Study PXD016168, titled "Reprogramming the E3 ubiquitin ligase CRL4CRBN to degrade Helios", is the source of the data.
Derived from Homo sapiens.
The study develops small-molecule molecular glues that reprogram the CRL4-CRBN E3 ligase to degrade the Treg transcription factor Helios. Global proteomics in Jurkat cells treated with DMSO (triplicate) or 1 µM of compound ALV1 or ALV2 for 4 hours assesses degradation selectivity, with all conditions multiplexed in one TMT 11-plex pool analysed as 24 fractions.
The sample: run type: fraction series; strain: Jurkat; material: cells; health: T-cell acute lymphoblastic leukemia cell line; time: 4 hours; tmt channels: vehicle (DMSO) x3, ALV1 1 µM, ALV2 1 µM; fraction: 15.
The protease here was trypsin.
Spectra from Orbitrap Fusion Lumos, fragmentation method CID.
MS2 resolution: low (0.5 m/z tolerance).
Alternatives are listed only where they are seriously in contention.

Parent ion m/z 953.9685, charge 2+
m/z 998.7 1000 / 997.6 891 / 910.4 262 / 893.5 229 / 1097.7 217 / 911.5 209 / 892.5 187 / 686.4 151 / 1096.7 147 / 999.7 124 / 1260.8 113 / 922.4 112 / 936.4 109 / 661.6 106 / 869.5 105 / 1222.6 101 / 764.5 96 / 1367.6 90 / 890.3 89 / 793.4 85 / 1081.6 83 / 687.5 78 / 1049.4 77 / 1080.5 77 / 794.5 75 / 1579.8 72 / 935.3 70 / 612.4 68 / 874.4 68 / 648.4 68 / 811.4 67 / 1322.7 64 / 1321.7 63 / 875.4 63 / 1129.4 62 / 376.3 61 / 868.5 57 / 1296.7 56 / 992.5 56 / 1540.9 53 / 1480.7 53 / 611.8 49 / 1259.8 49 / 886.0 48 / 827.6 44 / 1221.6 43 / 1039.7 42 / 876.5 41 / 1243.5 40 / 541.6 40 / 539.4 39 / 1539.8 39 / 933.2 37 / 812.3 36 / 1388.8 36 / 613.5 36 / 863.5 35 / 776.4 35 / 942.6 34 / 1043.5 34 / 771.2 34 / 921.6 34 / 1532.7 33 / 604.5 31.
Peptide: ESSSEQYVPDVFYK[TMT6plex] (confidence 90%)
PTMs: a TMT 6/10/11-plex tag on K14 | Molecular formula: C84[13C]4H128N17[15N]O29 | Monoisotopic mass: 1905.9199 Da | Intensity explained: 36% | Backbone bonds with an ion: 6 of 13 | Source protein: Nuclear protein localization protein 4 homolog (NPLOC4, Q8TAT6) | Residues: 414-427 | Neutral mass: 1905.922 Da | Residues the ladder does not order: E1-Q6, P9-V11
What each peak is:
ion	m/z
y(1)	376.3
y(2)	539.4
b(6)	648.4
y(3)	686.4
y(3) 13C	687.5
b(7)-H2O	793.4
b(7)	811.4
b(7) 13C	812.3
b(8)-H2O	892.5
b(8)-NH3	893.5
b(8)	910.4
y(6)	997.6
y(7)	1096.7
b(11)	1221.6
y(8)	1259.8